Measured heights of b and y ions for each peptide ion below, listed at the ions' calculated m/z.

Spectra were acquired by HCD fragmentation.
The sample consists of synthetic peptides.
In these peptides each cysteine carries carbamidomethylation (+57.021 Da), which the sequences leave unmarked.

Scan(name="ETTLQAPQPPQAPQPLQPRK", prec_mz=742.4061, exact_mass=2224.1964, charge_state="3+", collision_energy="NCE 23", Mz=[231.098, 332.145, 369.735, 400.267, 445.229, 482.290, 517.809, 528.325, 573.288, 630.365, 644.325, 678.891, 738.462, 791.447, 826.965, 869.436, 890.995, 947.536, 963.573, 998.060, 1356.775], ab=[4, 6, 6, 5, 5, 7, 2, 2, 5, 3, 10, 53, 4, 100, 62, 3, 44, 11, 5, 10, 2], label=["b(2)", "b(3)", "y(6)^2", "y(3)", "b(4)", "y(8)^2", "y(9)^2", "y(4)", "b(5)", "y(11)^2", "b(6)", "y(12)^2", "y(6)", "y(14)^2", "y(15)^2", "b(8)", "y(16)^2", "y(17)^2", "y(8)", "y(18)^2", "y(12)"])

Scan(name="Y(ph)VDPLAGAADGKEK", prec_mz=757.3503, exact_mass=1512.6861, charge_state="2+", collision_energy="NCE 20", Mz=[147.113, 343.105, 458.132, 461.272, 528.788, 555.185, 576.299, 586.301, 647.336, 668.269, 718.373, 739.306, 775.394, 796.328, 846.432, 867.365, 938.402, 1053.429, 1056.568, 1171.595, 1367.588], ab=[2, 14, 21, 12, 100, 2, 5, 39, 9, 2, 5, 20, 24, 2, 16, 7, 5, 8, 32, 3, 5], label=["y(1)", "b(2)", "b(3)", "y(4)", "y(11)^2", "b(4)", "y(5)", "y(12)^2", "y(6)", "b(5)", "y(7)", "b(6)", "y(8)", "b(7)", "y(9)", "b(8)", "b(9)", "b(10)", "y(11)", "y(12)", "b(13)"])

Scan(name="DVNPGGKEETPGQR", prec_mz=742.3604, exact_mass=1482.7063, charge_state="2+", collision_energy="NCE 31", Mz=[175.119, 215.103, 457.252, 558.299, 578.291, 635.313, 684.847, 687.342, 816.385, 1269.618], ab=[1, 2, 7, 4, 3, 100, 1, 2, 4, 4], label=["y(1)", "b(2)", "y(4)", "y(5)", "y(11)^2", "y(12)^2", "y(13)^2", "y(6)", "y(7)", "y(12)"])

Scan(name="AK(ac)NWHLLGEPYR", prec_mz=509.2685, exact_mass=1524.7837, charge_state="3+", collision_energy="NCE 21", Mz=[175.119, 218.121, 242.150, 340.169, 356.193, 396.711, 424.237, 435.235, 453.253, 481.764, 492.767, 542.272, 546.285, 564.278, 585.806, 621.299, 642.828, 679.331, 727.881, 734.383, 792.415, 847.467, 905.499, 962.521, 984.526, 1091.563], ab=[1, 5, 23, 13, 3, 26, 3, 17, 16, 4, 13, 1, 9, 4, 13, 39, 100, 7, 21, 19, 7, 7, 2, 1, 2, 2], label=["y(1)", "y(3)^2", "b(2)", "b(5)^2", "b(3)", "b(6)^2", "y(7)^2", "y(3)", "b(7)^2", "b(8)^2", "y(8)^2", "b(4)", "b(9)^2", "y(4)", "y(9)^2", "y(5)", "y(10)^2", "b(5)", "y(11)^2", "y(6)", "b(6)", "y(7)", "b(7)", "b(8)", "y(8)", "b(9)"])

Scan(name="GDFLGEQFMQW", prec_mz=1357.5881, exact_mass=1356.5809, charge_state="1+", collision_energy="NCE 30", Mz=[320.124, 333.156, 433.208, 464.196, 490.230, 619.272, 747.331, 894.399, 1025.440], ab=[100, 37, 44, 15, 23, 50, 45, 71, 20], label=["b(3)", "y(2)", "b(4)", "y(3)", "b(5)", "b(6)", "b(7)", "b(8)", "b(9)"])

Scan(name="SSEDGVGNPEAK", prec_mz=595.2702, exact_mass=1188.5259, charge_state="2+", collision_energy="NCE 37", Mz=[147.113, 175.071, 218.150, 304.114, 347.193, 419.141, 444.245, 476.162, 558.288, 615.310, 714.378, 771.400, 886.427, 1015.469], ab=[7, 24, 32, 3, 4, 3, 100, 3, 10, 76, 10, 31, 23, 6], label=["y(1)", "b(2)", "y(2)", "b(3)", "y(3)", "b(4)", "y(4)", "b(5)", "y(5)", "y(6)", "y(7)", "y(8)", "y(9)", "y(10)"])

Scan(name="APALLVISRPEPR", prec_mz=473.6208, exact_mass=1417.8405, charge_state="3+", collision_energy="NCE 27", Mz=[169.097, 175.119, 240.134, 272.172, 353.218, 371.204, 427.746, 466.302, 477.280, 498.267, 533.822, 590.364, 625.883, 674.409], ab=[20, 2, 8, 24, 4, 1, 5, 2, 23, 2, 40, 49, 100, 22], label=["b(2)", "y(1)", "b(3)", "y(2)", "b(4)", "y(6)^2", "y(7)^2", "b(5)", "y(8)^2", "y(4)", "y(9)^2", "y(10)^2", "y(11)^2", "y(12)^2"])

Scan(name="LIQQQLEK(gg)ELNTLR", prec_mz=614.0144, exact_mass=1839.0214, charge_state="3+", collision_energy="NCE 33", Mz=[175.119, 227.175, 288.203, 355.234, 389.251, 483.293, 494.283, 503.294, 558.804, 611.351, 612.833, 615.346, 616.378, 679.375, 724.435, 726.396, 743.405, 745.420, 807.434, 853.478, 863.976, 987.558, 1116.601, 1224.658, 1229.685, 1357.743, 1485.802], ab=[31, 47, 15, 17, 35, 7, 29, 99, 12, 14, 1, 19, 93, 8, 4, 9, 9, 100, 17, 4, 8, 51, 43, 2, 30, 18, 3], label=["y(1)", "b(2)", "y(2)", "b(3)", "y(3)", "b(4)", "y(7)^2", "y(4)", "y(8)^2", "b(5)", "b(9)^2", "y(9)^2", "y(5)", "y(10)^2", "b(6)", "b(11)^2", "y(11)^2", "y(6)", "y(12)^2", "b(7)", "y(13)^2", "y(7)", "y(8)", "b(9)", "y(9)", "y(10)", "y(11)"])

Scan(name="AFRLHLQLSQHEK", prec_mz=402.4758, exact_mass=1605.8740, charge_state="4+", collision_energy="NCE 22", Mz=[207.111, 313.182, 413.214, 433.753, 487.597, 490.295, 491.769, 512.620, 625.357], ab=[33, 100, 67, 100, 33, 67, 67, 67, 67], label=["y(3)^2", "b(5)^2", "y(3)", "b(7)^2", "b(12)^3", "b(8)^2", "y(8)^2", "y(12)^3", "b(5)"])